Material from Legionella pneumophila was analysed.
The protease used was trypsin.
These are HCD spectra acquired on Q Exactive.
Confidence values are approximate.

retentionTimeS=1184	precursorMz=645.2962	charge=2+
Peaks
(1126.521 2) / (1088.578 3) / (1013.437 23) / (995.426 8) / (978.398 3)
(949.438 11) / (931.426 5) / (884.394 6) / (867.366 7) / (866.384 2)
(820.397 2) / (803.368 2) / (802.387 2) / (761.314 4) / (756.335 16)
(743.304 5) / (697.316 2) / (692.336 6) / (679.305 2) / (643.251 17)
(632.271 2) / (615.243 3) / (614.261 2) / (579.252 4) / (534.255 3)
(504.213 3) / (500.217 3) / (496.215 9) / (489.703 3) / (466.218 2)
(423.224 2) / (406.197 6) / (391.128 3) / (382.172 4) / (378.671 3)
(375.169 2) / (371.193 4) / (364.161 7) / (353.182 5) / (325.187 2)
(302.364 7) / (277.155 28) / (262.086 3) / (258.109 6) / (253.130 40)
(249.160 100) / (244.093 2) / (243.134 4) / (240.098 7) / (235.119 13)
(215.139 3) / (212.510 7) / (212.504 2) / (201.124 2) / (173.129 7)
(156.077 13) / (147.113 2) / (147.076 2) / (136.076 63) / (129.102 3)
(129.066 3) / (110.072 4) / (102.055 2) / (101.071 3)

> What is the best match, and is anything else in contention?
#1 YIEQLM[Oxidation]NEPH | 0.99

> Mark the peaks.
156.08,y(1) +H
253.13,y(2) +P
382.17,y(3) +E
496.22,y(4) +N
643.25,y(5) +M[Oxidation]
756.34,y(6) +L
378.67,y(6)++
884.39,y(7) +Q
1013.44,y(8) +E
1126.52,y(9) +I
277.16,b(2) +YI
406.20,b(3) +E
534.26,b(4) +Q
235.12,y(2)-H2O
364.16,y(3)-H2O
579.25,y(5)-CH4SO
692.34,y(6)-CH4SO
820.40,y(7)-CH4SO
866.38,y(7)-H2O
867.37,y(7)-NH3
949.44,y(8)-CH4SO
995.43,y(8)-H2O
249.16,a(2)
215.14,IE-CO internal
240.10,EQ-H2O internal
243.13,IE internal
244.09,NE internal
258.11,EQ internal
262.09,M[Oxidation]N internal
353.18,IEQ-H2O internal
371.19,IEQ internal
375.17,LM[Oxidation]N internal
391.13,M[Oxidation]NE internal
504.21,LM[Oxidation]NE internal
101.07,immonium Q
102.06,immonium E
110.07,immonium H
136.08,immonium Y

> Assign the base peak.
The signal at m/z 249.160 is annotated a(2): the first 2 residues (YI), charge 1+, minus CO.